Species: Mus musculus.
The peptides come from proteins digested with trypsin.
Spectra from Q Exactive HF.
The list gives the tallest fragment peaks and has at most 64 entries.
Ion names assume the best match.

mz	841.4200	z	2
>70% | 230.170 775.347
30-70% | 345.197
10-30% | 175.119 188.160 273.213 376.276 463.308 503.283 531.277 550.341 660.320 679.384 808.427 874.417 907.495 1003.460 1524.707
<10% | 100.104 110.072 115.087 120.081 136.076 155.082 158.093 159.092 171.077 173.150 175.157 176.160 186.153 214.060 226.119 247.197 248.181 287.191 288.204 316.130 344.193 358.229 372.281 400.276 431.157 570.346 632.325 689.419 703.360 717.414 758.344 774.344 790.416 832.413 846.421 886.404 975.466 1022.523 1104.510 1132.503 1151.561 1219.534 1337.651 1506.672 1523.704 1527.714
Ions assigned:
m/z 376.28: y1
m/z 463.31: y2
m/z 550.34: y3
m/z 679.38: y4
m/z 808.43: y5
m/z 907.50: y6
m/z 1022.52: y7
m/z 1151.56: y8
m/z 1337.65: y9
m/z 345.20: b1
m/z 531.28: b2
m/z 660.32: b3
m/z 775.35: b4
m/z 874.42: b5
m/z 1003.46: b6
m/z 1132.50: b7
m/z 1219.53: b8
m/z 790.42: y5-H2O
m/z 503.28: a2
m/z 632.33: a3
m/z 846.42: a5
m/z 975.47: a6
m/z 1104.51: a7
m/z 832.41: precursor-H2O++
m/z 316.13: WE internal
m/z 431.16: WED internal
m/z 159.09: immonium W
m/z 230.17: intact tag
Peptide: [TMT6plex]-DWEDVEESSK[TMT6plex] 99%
Elemental formula: C67[13C]8H114N14[15N]2O27
Explained intensity: 71%
Bonds covered: 9 of 9
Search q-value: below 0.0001
From protein: Serine/threonine/tyrosine-interacting-like protein 2 (Styxl2, Q148W8)
Location: 1047-1056
Taxon: Mus musculus
Residues the ladder does not order: none